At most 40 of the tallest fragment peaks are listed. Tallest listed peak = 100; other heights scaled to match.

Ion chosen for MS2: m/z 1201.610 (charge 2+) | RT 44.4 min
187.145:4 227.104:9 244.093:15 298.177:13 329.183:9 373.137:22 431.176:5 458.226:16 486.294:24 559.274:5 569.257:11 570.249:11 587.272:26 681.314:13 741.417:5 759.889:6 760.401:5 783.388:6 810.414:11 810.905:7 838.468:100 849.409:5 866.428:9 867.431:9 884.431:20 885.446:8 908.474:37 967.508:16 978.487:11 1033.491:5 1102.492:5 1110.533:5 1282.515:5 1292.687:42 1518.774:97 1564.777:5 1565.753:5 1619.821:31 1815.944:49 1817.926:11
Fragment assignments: 486.294 (y4), 741.417 (y7 +PSA), 838.468 (y8 +P), 967.508 (y9 +E), 1292.687 (y12 +PEV), 1518.774 (y14 +PE), 759.889 (y14²⁺), 1619.821 (y15 +T), 810.414 (y15²⁺), 1815.944 (y17 +PV), 908.474 (y17²⁺), 329.183 (b3 +TLN), 458.226 (b4 +E), 587.272 (b5 +E), 783.388 (b7 +PV), 884.431 (b8 +T), 1110.533 (b10 +PE), 569.257 (b5-H2O), 866.428 (b8-H2O), 187.145 (a2), 559.274 (a5), 227.104 (EP internal), 244.093 (NE internal), 298.177 (PVT internal), 373.137 (NEE internal), 681.314 (PEPEVE internal), 867.431 (b8-H2O 13C)
Best candidate: TLNEEPVTPEPEVEPPSAPELK (confidence 0.90)
Molecular formula: C106H168N24O39 | Monoisotopic mass: 2401.1901 Da | Species: Homo sapiens

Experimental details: Taxonomy: Homo sapiens. Ions fragmented via HCD.